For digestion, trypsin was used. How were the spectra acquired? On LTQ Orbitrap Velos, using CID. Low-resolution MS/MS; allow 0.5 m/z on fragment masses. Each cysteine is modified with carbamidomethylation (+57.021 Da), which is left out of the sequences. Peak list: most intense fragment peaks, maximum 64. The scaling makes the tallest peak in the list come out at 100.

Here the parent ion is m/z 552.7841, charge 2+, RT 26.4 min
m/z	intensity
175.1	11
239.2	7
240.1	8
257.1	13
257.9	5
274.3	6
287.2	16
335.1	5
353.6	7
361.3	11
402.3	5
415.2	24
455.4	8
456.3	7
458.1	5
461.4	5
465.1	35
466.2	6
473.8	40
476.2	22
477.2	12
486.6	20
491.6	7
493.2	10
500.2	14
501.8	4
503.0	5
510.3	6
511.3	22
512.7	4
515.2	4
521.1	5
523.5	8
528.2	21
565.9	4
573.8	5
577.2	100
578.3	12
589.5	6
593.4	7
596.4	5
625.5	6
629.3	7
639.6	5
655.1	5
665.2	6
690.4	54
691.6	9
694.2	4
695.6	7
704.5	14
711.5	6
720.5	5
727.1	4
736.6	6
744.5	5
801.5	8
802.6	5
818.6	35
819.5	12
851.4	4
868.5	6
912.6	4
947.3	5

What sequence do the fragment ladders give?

The precursor's neutral mass is 1103.554 Da, given m/z 552.7841 and charge 2+.

y series read C-terminus first; origin at water plus a proton (19.018):
y1 175.1: +156.1 = R
y2 274.3: +99.2 = V
y3 361.3: +87.0 = S
y4 476.2: +114.9 = D
y5 577.2: +101.0 = T
y6 690.4: +113.2 = L/I
y7 818.6: +128.2 = K/Q
From the last y ion to the whole peptide (MH+): 286.0 = a stretch of undetermined residues

b ladder as read from the N-terminus, with a proton (1.007) as the base:
b? 287.2: +286.2 = a stretch of undetermined residues
b? 415.2: +128.0 = K/Q
b? 528.2: +113.0 = L/I
b? 629.3: +101.1 = T
b? 744.5: +115.2 = D
Going from the last b ion to the whole peptide (MH+ minus water): 342.1 = a gap, perhaps R + W

Sequence with mass gaps: [286.2](K/Q)LTDSVR. Each L may be isoleucine.

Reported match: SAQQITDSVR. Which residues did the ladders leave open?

Gap 286.2 -> SAQ (286.128)
Its calculated mass is 1103.557 Da, and the precursor gives 1103.554.

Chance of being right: 0.99
Peak assignments: 175.1 y1 | 257.1 y2-NH3 | 274.3 y2 | 287.2 b3 | 361.3 y3 | 415.2 b4 | 473.8 y8++ | 476.2 y4 | 510.3 b5-H2O | 511.3 b5-NH3 | 528.2 b5 | 577.2 y5 | 578.3 y5 iso1 | 629.3 b6 | 690.4 y6 | 691.6 y6 iso1 | 744.5 b7 | 801.5 y7-NH3 | 802.6 y7-NH3 iso1 | 818.6 y7 | 819.5 y7 iso1 | 912.6 b9-H2O